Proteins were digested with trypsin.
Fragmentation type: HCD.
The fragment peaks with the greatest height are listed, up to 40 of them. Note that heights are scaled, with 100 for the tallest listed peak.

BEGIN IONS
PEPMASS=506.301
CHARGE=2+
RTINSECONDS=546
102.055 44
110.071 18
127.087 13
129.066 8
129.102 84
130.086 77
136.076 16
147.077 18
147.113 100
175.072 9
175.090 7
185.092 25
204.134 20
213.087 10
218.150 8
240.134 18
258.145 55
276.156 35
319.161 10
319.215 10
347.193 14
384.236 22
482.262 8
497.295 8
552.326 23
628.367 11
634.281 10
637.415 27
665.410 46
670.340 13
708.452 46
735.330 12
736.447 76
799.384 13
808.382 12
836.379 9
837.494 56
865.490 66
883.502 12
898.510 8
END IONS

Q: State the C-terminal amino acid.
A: K, lysine.

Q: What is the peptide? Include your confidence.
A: LNRPALAEK
Certainty: confident, 99%

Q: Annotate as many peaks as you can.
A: 147.11 is y1+, 276.16 is y2+, 347.19 is y3+, 628.37 is y6+, 898.51 is y8+, 384.24 is b3+, 552.33 is b5+, 665.41 is b6+, 736.45 is b7+, 865.49 is b8+, 129.10 is y1-H2O+, 130.09 is y1-NH3+, 258.15 is y2-H2O+, 637.42 is a6+, 708.45 is a7+, 837.49 is a8+, 497.30 is prec-H2O++, 482.26 is internal-PALAE, 102.06 is immonium E

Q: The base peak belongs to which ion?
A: The peak at m/z 147.113 is y1+: the last residue (K), charge 1+.

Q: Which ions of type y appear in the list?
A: y1, y2, y3, y6 and y8.

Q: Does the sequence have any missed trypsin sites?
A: Zero.

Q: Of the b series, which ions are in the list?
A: b3, b5, b6, b7 and b8.